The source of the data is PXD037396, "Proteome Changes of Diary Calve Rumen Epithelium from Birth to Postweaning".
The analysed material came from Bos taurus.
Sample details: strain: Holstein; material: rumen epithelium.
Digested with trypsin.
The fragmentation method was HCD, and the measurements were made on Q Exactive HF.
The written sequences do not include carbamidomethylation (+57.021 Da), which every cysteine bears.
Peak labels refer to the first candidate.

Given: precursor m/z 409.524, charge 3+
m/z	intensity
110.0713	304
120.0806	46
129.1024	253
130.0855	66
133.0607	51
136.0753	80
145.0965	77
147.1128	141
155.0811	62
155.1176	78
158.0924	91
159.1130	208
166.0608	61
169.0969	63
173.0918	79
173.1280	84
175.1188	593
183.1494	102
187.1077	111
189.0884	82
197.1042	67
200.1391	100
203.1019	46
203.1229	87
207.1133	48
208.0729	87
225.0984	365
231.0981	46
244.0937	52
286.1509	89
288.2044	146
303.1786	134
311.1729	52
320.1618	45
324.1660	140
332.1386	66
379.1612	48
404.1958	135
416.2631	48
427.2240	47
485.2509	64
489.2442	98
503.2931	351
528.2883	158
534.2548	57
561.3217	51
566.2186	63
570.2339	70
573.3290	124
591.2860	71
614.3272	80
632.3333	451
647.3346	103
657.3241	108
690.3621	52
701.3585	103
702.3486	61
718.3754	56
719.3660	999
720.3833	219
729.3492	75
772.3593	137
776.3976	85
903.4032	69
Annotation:
175.1188  y1 +R
303.1786  y2 +Q
528.2883  y5 +AT(-h2o)A
657.3241  y6 +E
772.3593  y7 +D
903.4032  y8 +M
225.0984  b2 +SH
324.1660  b3 +V
570.2339  b5 +MD
158.0924  y1-NH3
286.1509  y2-NH3
320.1618  y6-H2O(2+)
197.1042  a2
110.0713  imm(H)
Best candidate: SHVMDEAT(-h2o)AQR (prob. 85%)
Chemical formula: C49H79N17O18S
Theoretical neutral mass: 1225.5510 Da
Share of listed intensity explained: 29%
Cleavages seen: 7 of 10
Protein match: Plectin (PLEC, A0A3Q1MRS3)
Location: 4065-4075
Precursor neutral mass: 1225.550 Da
Residues the ladder does not order: S1-H2, A7-A9